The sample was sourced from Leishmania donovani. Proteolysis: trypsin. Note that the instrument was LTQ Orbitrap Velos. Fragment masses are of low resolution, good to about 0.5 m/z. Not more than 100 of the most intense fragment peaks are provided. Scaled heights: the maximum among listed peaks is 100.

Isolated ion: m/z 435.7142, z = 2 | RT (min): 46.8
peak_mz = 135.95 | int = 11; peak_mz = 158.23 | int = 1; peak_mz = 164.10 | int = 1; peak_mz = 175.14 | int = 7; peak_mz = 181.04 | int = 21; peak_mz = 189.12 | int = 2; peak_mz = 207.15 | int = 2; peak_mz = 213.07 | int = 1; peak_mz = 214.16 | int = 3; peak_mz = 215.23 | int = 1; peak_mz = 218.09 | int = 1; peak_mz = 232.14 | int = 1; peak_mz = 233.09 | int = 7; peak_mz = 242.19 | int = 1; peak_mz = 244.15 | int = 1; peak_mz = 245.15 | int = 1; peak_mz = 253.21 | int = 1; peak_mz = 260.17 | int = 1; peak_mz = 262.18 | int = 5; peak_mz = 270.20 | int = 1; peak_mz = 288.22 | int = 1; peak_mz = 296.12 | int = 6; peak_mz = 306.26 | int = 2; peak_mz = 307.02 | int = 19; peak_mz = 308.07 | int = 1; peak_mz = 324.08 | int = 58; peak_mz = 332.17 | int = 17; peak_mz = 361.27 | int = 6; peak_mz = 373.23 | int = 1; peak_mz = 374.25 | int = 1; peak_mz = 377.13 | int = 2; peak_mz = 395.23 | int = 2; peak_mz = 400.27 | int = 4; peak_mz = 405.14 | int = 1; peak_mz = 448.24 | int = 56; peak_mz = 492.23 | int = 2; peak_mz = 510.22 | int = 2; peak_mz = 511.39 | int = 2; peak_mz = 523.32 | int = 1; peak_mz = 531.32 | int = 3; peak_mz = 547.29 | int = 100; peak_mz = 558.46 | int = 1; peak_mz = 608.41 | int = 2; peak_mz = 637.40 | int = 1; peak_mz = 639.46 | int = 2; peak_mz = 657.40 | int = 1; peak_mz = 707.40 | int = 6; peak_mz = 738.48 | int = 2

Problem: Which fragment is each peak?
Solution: y1 +R 175.14, y2 +S 262.18, y3 +V 361.27, y4 +S 448.24, y5 +V 547.29, y6 +C[+57.0215] 707.40, b2 +YC[+57.0215] 324.08, b2-NH3 307.02, a2 296.12

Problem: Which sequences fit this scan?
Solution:
- YC[+57.0215]VSVSR, secure, 99%

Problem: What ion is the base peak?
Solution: Identity of m/z 547.29: y5 - the last 5 residues (VSVSR), charge 1+.

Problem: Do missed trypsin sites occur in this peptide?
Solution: None.

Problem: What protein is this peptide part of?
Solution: Large ribosomal subunit protein eL14 (RPL14, Q25278), residues 61 to 67; the same sequence is also encoded elsewhere (other genes: 1).

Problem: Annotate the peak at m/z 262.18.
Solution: m/z 262.18 is due to y2, that is, the last 2 residues (SR), charge 1+.